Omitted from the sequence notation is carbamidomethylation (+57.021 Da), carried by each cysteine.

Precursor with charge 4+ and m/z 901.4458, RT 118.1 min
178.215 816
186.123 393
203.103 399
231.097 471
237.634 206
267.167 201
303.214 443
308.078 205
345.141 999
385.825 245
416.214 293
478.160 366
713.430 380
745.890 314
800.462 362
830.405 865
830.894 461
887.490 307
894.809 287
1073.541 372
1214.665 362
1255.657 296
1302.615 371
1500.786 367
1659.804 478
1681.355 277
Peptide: TENVFVDEPLIHATTYIPLM(ox)DNADSSPVVDKR
Match confidence: probable
Modifications: oxidation on M20 | Chemical formula: C158H248N40O54S | Intensity explained: 48% | Bond coverage: 8 of 31 | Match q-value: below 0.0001 | Observed mass: 3601.754 Da
Fragment ions: 303.21 is y2, 713.43 is y6, 800.46 is y7, 887.49 is y8, 1302.62 is y12, 1659.80 is y15, 830.41 is y15++, 231.10 is b2, 345.14 is b3, 203.10 is a2

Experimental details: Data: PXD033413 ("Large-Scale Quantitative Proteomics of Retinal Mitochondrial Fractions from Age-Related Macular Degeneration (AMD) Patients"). Source species: Homo sapiens. Sample details: material: retinal pigment epithelium, organelle-enriched fraction; clinical group: early AMD (Minnesota Grading System stage 2). Digestion was done with trypsin. Acquisition was done on Orbitrap Fusion Lumos.